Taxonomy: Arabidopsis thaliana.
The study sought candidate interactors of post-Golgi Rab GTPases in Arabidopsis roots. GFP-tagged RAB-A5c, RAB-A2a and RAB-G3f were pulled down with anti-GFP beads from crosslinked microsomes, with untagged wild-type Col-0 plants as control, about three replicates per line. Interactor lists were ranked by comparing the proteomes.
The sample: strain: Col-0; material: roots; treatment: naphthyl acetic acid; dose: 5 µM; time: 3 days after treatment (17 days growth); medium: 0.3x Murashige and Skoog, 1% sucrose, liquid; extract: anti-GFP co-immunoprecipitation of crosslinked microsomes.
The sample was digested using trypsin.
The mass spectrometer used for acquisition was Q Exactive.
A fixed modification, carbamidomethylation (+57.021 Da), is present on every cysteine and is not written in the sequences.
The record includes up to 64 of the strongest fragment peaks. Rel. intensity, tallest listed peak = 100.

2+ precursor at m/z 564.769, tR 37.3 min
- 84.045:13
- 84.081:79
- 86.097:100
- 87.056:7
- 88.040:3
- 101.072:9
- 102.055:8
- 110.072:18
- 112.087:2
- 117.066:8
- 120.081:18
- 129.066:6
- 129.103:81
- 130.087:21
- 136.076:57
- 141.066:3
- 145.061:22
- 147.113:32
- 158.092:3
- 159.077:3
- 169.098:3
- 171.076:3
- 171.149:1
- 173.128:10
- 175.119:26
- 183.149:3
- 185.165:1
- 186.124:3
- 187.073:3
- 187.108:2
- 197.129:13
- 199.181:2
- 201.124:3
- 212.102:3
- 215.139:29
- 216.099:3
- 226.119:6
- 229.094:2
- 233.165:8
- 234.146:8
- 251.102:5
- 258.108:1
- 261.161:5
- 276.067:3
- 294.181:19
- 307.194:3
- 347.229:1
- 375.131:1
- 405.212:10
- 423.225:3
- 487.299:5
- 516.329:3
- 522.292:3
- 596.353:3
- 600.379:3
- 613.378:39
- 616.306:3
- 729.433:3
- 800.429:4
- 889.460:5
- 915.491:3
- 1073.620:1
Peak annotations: {"y(1) +K": 147.11, "y(2) +F": 294.18, "y(3) +E": 423.23, "y(4) +V": 522.29, "b(2) +SG": 145.06, "b(3) +A": 216.10, "y(1)-H2O": 129.10, "y(1)-NH3": 130.09, "y(3)-H2O": 405.21, "a(2)": 117.07, "imm. E-H2O": 84.05, "imm. K-NH3": 84.08, "imm. N": 87.06, "imm. E": 102.06, "imm. F": 120.08, "imm. Y": 136.08}
What it could be:
#1 SGANNYVEFK	99%
Matched intensity: 51%; Cleavages seen: 6 of 9; Measured neutral mass: 1127.523 Da